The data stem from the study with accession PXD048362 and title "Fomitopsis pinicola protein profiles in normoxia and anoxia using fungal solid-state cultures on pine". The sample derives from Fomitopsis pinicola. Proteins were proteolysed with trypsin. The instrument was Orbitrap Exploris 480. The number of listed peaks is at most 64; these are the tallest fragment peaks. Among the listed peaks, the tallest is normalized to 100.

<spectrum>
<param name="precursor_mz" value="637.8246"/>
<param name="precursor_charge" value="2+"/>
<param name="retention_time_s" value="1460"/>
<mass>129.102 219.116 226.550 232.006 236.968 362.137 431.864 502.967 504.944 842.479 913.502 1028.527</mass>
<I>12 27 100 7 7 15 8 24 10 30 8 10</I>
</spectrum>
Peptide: M(+15.99)VDAPVSGGVAGAK
Reliability: tentative
Observed mass: 1273.635 Da
Fragment ions: y1-H2O at 129.102 | a2 at 219.116 | b3 at 362.137 | y10 at 842.479 | y11 at 913.502 | y12 at 1028.527